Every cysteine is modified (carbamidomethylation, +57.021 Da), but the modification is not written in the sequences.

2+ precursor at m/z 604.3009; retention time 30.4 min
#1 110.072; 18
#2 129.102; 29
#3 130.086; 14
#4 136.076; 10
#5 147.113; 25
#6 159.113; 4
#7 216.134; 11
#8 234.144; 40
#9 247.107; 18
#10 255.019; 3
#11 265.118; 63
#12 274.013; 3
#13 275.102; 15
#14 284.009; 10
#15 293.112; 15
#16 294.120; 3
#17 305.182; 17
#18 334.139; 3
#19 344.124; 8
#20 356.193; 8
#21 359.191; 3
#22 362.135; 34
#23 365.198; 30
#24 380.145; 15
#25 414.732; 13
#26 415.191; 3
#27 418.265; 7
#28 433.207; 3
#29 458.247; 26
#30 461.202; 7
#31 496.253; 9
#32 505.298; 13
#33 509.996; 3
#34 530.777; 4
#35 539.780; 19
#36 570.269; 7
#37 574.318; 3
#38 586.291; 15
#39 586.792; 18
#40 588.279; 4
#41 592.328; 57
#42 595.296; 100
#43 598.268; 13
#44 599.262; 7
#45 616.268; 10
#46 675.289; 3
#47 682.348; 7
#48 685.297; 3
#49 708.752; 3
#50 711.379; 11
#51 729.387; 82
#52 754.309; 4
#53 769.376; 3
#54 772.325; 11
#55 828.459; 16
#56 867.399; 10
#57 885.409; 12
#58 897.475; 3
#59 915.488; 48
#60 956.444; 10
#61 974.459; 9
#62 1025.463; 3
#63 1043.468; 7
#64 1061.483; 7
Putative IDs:
- EYSVHSSLASK	99%
PTMs: none
Calculated mass: 1206.5881 Da
Share of listed intensity explained: 84%
Observed mass: 1206.587 Da
Peaks accounted for: 595.30 [prec-H2O++] | 729.39 [y7+] | 265.12 [a2+] | 592.33 [y6+] | 915.49 [y9+] | 234.14 [y2+] | 362.14 [b3-H2O+] | 365.20 [y7++] | 129.10 [y1-H2O+] | 458.25 [y9++] | 147.11 [y1+] | 539.78 [y10++] | 110.07 [imm(H)] | 305.18 [y3+] | 828.46 [y8+] | 293.11 [b2+] | 380.15 [b3+] | 275.10 [b2-H2O+] | 130.09 [y1-NH3+] | 505.30 [y5+] | 414.73 [y8++] | 885.41 [b8-H2O+] | 711.38 [y7-H2O+] | 772.33 [b7-H2O+] | 216.13 [y2-H2O+] | 956.44 [b9-H2O+] | 136.08 [imm(Y)] | 616.27 [b5+] | 974.46 [b9+] | 356.19 [y7-H2O++] | 1061.48 [b10+] | 1043.47 [b10-H2O+] | 418.27 [y4+] | 461.20 [b4-H2O+] | 588.28 [a5+] | 530.78 [y10-H2O++] | 685.30 [b6-H2O+] | 574.32 [y6-H2O+] | 359.19 [int(SSLA)] | 897.48 [y9-H2O+]

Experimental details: This sample is of Homo sapiens origin. Fragmentation was carried out by HCD.